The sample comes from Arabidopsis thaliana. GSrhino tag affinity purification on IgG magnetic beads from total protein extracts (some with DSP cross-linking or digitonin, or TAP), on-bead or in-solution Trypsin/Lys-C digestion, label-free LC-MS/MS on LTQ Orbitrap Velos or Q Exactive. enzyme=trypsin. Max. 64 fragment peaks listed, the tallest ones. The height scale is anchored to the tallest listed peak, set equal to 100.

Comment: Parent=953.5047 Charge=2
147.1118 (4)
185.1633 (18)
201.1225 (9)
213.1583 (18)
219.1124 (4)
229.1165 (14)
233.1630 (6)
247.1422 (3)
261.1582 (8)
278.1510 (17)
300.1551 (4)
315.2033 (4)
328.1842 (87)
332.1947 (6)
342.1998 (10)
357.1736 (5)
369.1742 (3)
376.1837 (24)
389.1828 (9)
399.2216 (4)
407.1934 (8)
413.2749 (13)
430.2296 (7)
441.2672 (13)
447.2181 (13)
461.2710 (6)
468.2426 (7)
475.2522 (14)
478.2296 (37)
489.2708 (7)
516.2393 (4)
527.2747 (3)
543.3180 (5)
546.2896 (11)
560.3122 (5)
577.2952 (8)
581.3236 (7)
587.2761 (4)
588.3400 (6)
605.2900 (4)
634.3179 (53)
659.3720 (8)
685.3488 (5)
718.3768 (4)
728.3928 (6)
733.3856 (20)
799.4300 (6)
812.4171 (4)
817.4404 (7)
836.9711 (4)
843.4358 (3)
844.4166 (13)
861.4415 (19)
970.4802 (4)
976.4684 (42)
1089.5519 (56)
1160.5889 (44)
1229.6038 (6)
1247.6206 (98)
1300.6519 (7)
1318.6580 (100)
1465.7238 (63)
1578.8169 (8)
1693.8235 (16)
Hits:
1. VLDLFASALDQVGVAEMK (confidence 99%)
Mods: none | Molecular formula: C85H140N20O27S | Mass error: +1.6 ppm | Share of listed intensity explained: 89% | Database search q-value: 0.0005 | Specificity: one end was not made by the enzyme
Ion assignments:
147.1118 (4) y1
185.1633 (18) a2
201.1225 (9) int(LD-CO)
213.1583 (18) b2
219.1124 (4) int(FA)
229.1165 (14) int(LD)
233.1630 (6) int(LF-CO)
247.1422 (3) unassigned
261.1582 (8) int(LF)
278.1510 (17) y2
300.1551 (4) int(ALD)
315.2033 (4) unassigned
328.1842 (87) b3
332.1947 (6) int(LFA)
342.1998 (10) int(LDL)
357.1736 (5) int(LDQ)
369.1742 (3) unassigned
376.1837 (24) int(DLF)
389.1828 (9) y3-H2O
399.2216 (4) unassigned
407.1934 (8) y3
413.2749 (13) a4
430.2296 (7) unassigned
441.2672 (13) b4
447.2181 (13) int(DLFA)
461.2710 (6) unassigned
468.2426 (7) unassigned
475.2522 (14) unassigned
478.2296 (37) y4
489.2708 (7) int(LDLF)
516.2393 (4) unassigned
527.2747 (3) unassigned
543.3180 (5) unassigned
546.2896 (11) unassigned
560.3122 (5) unassigned
577.2952 (8) y5
581.3236 (7) unassigned
587.2761 (4) unassigned
588.3400 (6) b5
605.2900 (4) unassigned
634.3179 (53) y6
659.3720 (8) b6
685.3488 (5) unassigned
718.3768 (4) unassigned
728.3928 (6) b7-H2O
733.3856 (20) y7
799.4300 (6) b8-H2O
812.4171 (4) unassigned
817.4404 (7) b8
836.9711 (4) unassigned
843.4358 (3) y8-H2O
844.4166 (13) y8-NH3
861.4415 (19) y8
970.4802 (4) unassigned
976.4684 (42) y9
1089.5519 (56) y10
1160.5889 (44) y11
1229.6038 (6) y12-H2O
1247.6206 (98) y12
1300.6519 (7) y13-H2O
1318.6580 (100) y13
1465.7238 (63) y14
1578.8169 (8) y15
1693.8235 (16) y16